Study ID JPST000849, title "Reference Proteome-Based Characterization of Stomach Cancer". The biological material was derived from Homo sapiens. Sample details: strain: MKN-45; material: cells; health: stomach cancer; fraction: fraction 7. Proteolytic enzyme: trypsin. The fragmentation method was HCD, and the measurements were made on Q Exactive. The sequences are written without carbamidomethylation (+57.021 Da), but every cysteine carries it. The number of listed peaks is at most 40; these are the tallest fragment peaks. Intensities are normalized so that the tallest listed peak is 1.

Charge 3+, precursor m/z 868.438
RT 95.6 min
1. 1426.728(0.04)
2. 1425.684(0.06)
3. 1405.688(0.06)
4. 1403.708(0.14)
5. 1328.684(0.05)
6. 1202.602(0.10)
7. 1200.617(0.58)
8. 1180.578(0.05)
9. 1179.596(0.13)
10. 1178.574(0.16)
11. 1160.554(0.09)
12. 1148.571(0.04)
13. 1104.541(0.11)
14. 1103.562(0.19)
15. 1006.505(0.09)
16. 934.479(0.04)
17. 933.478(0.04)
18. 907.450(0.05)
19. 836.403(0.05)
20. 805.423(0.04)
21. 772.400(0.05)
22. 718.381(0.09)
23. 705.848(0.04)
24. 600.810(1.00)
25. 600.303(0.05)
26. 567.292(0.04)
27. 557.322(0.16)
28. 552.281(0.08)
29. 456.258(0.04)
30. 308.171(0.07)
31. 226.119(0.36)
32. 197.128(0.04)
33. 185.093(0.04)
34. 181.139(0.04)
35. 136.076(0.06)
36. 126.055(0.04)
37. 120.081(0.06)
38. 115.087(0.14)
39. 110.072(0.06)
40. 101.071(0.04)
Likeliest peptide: LGHPEALSAGTGSPQPPSFTYAQQR[Label:13C(6)]
Probability correct: 90%
Alternative assignments: none found
Theoretical neutral mass: 2602.2871 Da; Matched intensity: 75%; Bond coverage: 11 of 24; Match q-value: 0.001; From protein: Zyxin (ZYX, Q15942); Species: Homo sapiens; Order not fixed by the main ion series: L1-H3, P4-L7, A9-G10, T11-S13, S18-F19, T20-Q24
Fragment annotation: y(10)++ 600.810, y(10) 1200.617, PQ internal 226.119, y(9) 1103.562, b(13) 1178.574, b(15) 1403.708, b(13)-H2O 1160.554, y(8) 1006.505, b(7) 718.381, y(9)++ 552.281, b(3) 308.171, Imm-Y 136.076, Imm-F 120.081, Imm-H 110.072, y(6) 772.400, b(19)-H2O++ 907.450, y(11) 1328.684, b(8) 805.423, y(22)++ 1148.571, y(1) 181.139, b(10) isotope 934.479, SP internal 185.093, Imm-Q 101.071, b(10) 933.478